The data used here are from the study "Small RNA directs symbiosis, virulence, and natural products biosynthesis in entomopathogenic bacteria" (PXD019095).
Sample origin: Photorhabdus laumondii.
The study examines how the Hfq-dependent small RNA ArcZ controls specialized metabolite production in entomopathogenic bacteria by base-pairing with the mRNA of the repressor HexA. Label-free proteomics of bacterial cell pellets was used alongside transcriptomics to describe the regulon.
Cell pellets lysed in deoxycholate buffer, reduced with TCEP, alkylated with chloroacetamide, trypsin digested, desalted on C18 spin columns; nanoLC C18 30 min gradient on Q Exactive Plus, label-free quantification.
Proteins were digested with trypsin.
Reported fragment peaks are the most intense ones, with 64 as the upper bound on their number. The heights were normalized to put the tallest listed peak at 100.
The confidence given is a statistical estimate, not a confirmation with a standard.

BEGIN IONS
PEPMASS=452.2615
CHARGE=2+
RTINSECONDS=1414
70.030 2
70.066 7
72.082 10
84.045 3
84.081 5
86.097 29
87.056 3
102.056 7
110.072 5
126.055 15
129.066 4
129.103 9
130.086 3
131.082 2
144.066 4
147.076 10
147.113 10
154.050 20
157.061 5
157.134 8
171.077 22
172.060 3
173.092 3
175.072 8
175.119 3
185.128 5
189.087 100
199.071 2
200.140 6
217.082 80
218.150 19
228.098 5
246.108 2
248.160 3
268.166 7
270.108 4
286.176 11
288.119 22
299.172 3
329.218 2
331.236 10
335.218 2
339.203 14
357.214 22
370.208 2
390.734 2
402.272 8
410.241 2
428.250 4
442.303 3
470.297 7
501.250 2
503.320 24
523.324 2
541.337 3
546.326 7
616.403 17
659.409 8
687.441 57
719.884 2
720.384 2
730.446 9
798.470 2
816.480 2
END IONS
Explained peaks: 147.113 y1 +K, 218.150 y2 +A, 331.236 y3 +I, 402.272 y4 +A, 503.320 y5 +T, 616.403 y6 +L, 687.441 y7 +A, 816.480 y8 +E, 217.082 b2 +SE, 288.119 b3 +A, 129.103 y1-H2O, 130.086 y1-NH3, 200.140 y2-H2O, 335.218 y7-H2O 2+, 798.470 y8-H2O, 199.071 b2-H2O, 270.108 b3-H2O, 189.087 a2, 157.134 int(AL-CO), 173.092 int(TA), 185.128 int(AL), 268.166 int(ALT-H2O), 286.176 int(ALT), 357.214 int(ALTA), 84.045 immonium E-H2O, 84.081 immonium K-NH3, 86.097 immonium L/I, 102.056 immonium E
Candidate sequences:
  SEALTAIAK: 99%
Monoisotopic mass: 902.5073 Da; Share of listed intensity explained: 70%; Protein: ATP-dependent Clp protease ATP-binding subunit ClpX (clpX, Q7N0L4); Location: 352-360; Precursor neutral mass: 902.508 Da